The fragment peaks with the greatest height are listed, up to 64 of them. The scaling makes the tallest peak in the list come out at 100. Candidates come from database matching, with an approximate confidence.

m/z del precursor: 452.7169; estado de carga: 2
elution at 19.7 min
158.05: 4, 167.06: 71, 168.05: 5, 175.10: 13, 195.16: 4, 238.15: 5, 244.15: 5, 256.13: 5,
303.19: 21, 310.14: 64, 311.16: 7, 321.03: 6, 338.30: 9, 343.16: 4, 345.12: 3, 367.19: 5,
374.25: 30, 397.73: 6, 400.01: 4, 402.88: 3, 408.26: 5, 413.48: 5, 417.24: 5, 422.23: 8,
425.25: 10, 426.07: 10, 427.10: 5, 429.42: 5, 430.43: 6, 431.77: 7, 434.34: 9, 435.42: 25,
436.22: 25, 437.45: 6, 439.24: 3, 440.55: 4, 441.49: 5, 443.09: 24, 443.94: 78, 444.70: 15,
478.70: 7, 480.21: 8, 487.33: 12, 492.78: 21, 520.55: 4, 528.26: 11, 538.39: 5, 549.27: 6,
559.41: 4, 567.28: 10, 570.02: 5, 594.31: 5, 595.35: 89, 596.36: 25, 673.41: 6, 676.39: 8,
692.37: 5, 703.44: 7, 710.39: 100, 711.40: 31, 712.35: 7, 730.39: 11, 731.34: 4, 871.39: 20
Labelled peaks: 175.10 y1 +R, 338.30 y2 +Y, 425.25 y3 +S, 538.39 y4 +L, 595.35 y5 +G, 710.39 y6 +D, 195.16 b1 +(+57.02)-H, 310.14 b2 +D, 367.19 b3 +G, 480.21 b4 +L, 567.28 b5 +S, 730.39 b6 +Y, 158.05 y1-NH3, 408.26 y3-NH3, 692.37 y6-H2O, 549.27 b5-H2O, 167.06 a1, 443.94 precursor-H2O^2, 596.36 y5 M+1, 711.40 y6 M+1, 731.34 b6 M+1
Proposed sequence: (+57.02)-HDGLSYR
Assignment confidence: 50%
Could also be: H(+57.02)DGLSYR (40%)
Too few site-determining ions to place the modification firmly.

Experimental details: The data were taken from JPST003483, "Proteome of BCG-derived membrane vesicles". Sample origin: Mycobacterium tuberculosis variant bovis BCG. Sample details: strain: BCG; material: membrane vesicles; extract: SDS-PAGE in-gel tryptic digest. The peptides come from proteins digested with trypsin. The experiment used LTQ Orbitrap Velos Pro as its mass spectrometer. Fragments were measured at unit resolution, so match them within 0.5 m/z.